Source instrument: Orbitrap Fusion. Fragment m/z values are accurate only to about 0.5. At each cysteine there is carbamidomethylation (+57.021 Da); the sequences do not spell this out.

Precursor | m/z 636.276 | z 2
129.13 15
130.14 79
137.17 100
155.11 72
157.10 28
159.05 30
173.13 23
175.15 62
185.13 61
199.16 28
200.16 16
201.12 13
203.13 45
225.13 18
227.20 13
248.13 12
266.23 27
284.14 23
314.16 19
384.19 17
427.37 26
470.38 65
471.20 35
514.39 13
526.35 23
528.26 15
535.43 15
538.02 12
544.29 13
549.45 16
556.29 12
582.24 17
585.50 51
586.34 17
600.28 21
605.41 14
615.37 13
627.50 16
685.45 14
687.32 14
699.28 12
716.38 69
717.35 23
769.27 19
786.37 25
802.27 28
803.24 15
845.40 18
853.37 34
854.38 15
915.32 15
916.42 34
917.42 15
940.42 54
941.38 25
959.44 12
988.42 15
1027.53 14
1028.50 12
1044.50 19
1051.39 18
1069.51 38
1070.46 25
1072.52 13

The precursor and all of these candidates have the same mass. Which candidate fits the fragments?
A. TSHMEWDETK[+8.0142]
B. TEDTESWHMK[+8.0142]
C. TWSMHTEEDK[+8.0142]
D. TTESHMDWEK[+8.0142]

Option D: TTESHMDWEK[+8.0142]. b and y ions matched: 3 for A, 2 for B, 3 for C and 15 for D.

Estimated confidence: very high
Matched peaks: 137.17 = y1-18 | 155.11 = y1 | 159.05 = imm W | 175.15 = a2 | 185.13 = b2-18 | 203.13 = b2 | 266.23 = y2-18 | 284.14 = y2 | 314.16 = b3-18 | 427.37 = y6^2 | 470.38 = y3 | 528.26 = a5 | 535.43 = y8^2 | 556.29 = b5 | 627.50 = precursor-18^2 | 687.32 = b6 | 699.28 = y5-17 | 716.38 = y5 | 717.35 = y5 M+1 | 802.27 = b7 | 803.24 = b7 M+1 | 853.37 = y6 | 854.38 = y6 M+1 | 940.42 = y7 | 941.38 = y7 M+1 | 988.42 = b8 | 1069.51 = y8 | 1070.46 = y8 M+1